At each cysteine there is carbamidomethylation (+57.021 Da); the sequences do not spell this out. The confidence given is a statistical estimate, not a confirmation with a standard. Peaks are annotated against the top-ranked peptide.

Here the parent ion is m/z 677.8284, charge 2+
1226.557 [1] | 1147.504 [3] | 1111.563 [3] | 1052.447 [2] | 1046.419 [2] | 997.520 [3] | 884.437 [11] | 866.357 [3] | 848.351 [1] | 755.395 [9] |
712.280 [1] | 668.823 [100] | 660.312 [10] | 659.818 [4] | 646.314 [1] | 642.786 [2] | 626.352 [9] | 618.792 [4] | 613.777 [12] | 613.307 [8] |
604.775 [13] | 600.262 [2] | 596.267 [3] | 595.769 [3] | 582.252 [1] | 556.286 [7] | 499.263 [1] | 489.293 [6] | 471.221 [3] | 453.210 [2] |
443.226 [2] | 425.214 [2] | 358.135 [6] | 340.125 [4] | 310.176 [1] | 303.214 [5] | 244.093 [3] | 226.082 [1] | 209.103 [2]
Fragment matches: 303.21 (y2) | 489.29 (y3) | 626.35 (y4) | 755.40 (y5) | 884.44 (y6) | 997.52 (y7) | 499.26 (y7^2) | 1111.56 (y8) | 556.29 (y8^2) | 613.31 (y9^2) | 244.09 (b2) | 358.14 (b3) | 471.22 (b4) | 600.26 (b5) | 866.36 (b7) | 1052.45 (b8) | 604.78 (b9^2) | 226.08 (b2-H2O) | 340.13 (b3-H2O) | 453.21 (b4-H2O) | 582.25 (b5-H2O) | 712.28 (b6-NH3) | 848.35 (b7-H2O) | 595.77 (b9-H2O^2) | 596.27 (b9-NH3^2) | 443.23 (a4) | 668.82 (p-H2O^2)
Proposed sequence: ENNLEEHWRK
Posterior probability: 99%
Theoretical neutral mass: 1353.6426 Da; Neutral mass: 1353.642 Da; Stretches of unproven order: none

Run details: Conditions of this sample: run type: standard. Ions fragmented via HCD. No biological sample was used; the peptides were synthesised.